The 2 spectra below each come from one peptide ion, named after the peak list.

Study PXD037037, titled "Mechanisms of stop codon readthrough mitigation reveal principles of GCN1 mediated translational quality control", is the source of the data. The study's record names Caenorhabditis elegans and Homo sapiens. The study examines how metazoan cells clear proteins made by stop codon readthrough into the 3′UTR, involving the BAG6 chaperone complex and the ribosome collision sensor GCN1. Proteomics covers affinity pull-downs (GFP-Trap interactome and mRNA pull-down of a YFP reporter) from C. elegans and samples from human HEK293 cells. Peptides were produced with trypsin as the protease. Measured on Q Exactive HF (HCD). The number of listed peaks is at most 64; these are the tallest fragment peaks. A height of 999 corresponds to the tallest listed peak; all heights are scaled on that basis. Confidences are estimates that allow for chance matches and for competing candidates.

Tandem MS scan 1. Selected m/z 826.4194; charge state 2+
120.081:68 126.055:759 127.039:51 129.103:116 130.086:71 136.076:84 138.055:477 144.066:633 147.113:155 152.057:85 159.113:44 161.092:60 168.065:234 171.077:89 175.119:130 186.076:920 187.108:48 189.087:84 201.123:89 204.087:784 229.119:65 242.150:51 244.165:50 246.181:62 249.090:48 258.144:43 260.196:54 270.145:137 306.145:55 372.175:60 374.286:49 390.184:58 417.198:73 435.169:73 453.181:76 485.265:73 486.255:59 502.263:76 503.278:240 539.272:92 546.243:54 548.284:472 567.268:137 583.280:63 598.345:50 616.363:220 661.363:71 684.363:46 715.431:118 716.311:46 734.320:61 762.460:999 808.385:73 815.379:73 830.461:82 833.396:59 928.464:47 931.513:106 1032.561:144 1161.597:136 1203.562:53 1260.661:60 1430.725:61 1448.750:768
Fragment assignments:
186.076,HexNAc-H2O oxonium
204.087,HexNAc oxonium
1448.750,Y0
144.066,HexNAc fragment oxonium
138.055,HexNAc fragment oxonium
503.278,y4
168.065,HexNAc-2H2O oxonium
616.363,y5
147.113,y1
1032.561,y9
270.145,b3-H2O
1161.597,y10
715.431,y6
129.103,y1-H2O
931.513,y8
171.077,b2-H2O
201.123,int(VE-CO)
189.087,b2
830.461,y7
417.198,b4
485.265,y4-H2O
815.379,b8-H2O
130.086,y1-NH3
229.119,int(VE)
246.181,y2
734.320,b7
1260.661,y11
161.092,a2
833.396,b8
486.255,y4-NH3
1203.562,b11
242.150,int(IQ)
598.345,y5-H2O
187.108,int(SV)
928.464,b9-H2O
716.311,b7-H2O
159.113,int(SV-CO)
Match: TSVETTDVIQEVK plus O-linked sugar of composition HexNAc1 (+203.079 Da), site not determined (prob. 0.90)

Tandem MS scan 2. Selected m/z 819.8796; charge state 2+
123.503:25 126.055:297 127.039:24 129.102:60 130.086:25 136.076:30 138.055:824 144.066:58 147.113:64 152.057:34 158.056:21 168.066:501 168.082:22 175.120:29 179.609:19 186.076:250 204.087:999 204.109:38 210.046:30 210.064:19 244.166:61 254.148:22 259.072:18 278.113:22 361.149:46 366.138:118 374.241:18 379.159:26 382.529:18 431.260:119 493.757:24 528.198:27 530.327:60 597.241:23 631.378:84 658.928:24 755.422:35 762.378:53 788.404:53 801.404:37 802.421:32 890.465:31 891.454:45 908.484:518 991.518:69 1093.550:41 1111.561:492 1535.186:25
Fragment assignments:
204.087,HexNAc oxonium
138.055,HexNAc fragment oxonium
908.484,Y0
168.066,HexNAc-2H2O oxonium
1111.561,Y1
186.076,HexNAc-H2O oxonium
431.260,y4
366.138,HexHexNAc oxonium
631.378,y6
147.113,y1
530.327,y5
129.102,y1-H2O
144.066,HexNAc fragment oxonium
762.378,b7
361.149,b3-H2O
136.076,imm Y
528.198,Hex2HexNAc oxonium
379.159,b3
130.086,y1-NH3
278.113,b2
374.241,y3
Match: N(HexNAc2Hex2)YTVGNIK (prob. 0.90)
Modified residues: an N-glycan of composition HexNAc2Hex2 on N1 | Formula: C68H111N13O33 | Calculated mass: 1637.7407 Da | From protein: PhosphoLipase A2 Group (plag-15, Q21515)